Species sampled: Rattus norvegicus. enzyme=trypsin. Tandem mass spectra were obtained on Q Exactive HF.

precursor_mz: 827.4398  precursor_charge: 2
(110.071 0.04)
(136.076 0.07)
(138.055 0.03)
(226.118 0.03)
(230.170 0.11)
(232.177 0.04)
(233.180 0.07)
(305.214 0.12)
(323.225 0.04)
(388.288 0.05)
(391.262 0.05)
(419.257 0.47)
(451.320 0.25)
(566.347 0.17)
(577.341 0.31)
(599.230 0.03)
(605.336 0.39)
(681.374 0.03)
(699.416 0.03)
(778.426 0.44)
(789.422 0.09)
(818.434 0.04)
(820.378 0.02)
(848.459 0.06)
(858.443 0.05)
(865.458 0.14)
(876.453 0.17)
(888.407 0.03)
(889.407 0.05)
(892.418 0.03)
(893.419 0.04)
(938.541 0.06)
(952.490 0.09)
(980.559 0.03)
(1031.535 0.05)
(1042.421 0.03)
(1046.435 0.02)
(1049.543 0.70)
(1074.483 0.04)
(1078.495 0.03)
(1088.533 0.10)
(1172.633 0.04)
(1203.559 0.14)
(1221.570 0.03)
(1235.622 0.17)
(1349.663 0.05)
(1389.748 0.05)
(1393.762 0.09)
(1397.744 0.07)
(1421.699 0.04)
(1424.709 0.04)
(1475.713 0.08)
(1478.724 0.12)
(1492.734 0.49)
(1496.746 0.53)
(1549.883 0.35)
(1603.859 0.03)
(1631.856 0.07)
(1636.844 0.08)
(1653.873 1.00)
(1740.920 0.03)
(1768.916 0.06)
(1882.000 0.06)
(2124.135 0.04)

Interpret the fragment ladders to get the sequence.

In neutral form, the 2+ precursor at m/z 827.4398 has a mass of 1652.865 Da.

Starting from water plus a proton (19.018), the y series reads from the C-terminus:
y1 451.320: +432.302 = K(+304.21)
y2 566.347: +115.027 = D
y3 681.374: +115.027 = D
y4 778.426: +97.052 = P
y5 865.458: +87.032 = S
y6 952.490: +87.032 = S
y7 1049.543: +97.053 = P
y8 1235.622: +186.079 = W
Last y ion to MH+: 418.25 = N with the terminal +304.21

b series read N-terminus first; origin at a proton (1.007):
b1 419.257: +418.250 = N with the terminal +304.21
b2 605.336: +186.079 = W
b4 789.422: +184.086 = possibly P + S (order not shown)
b5 876.453: +87.031 = S
b7 1088.533: +212.080 = possibly D + P (order not shown)
b8 1203.559: +115.026 = D
Subtracting water and the last b ion from MH+: 432.30 = K(+304.21)

Result: (+304.21)-NWPSSPDDK(+304.21), 1652.866 Da (calculated).

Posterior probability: 0.99
What each peak is: 305.214 [tag ion] | 391.262 [a1] | 419.257 [b1] | 451.320 [y1] | 566.347 [y2] | 577.341 [a2] | 599.230 [internal PSSPDD] | 605.336 [b2] | 681.374 [y3] | 778.426 [y4] | 789.422 [b4] | 818.434 [precursor-H2O^2] | 848.459 [a5] | 858.443 [b5-H2O] | 865.458 [y5] | 876.453 [b5] | 952.490 [y6] | 1031.535 [y7-H2O] | 1049.543 [y7] | 1088.533 [b7] | 1203.559 [b8] | 1235.622 [y8] | 1653.873 [precursor]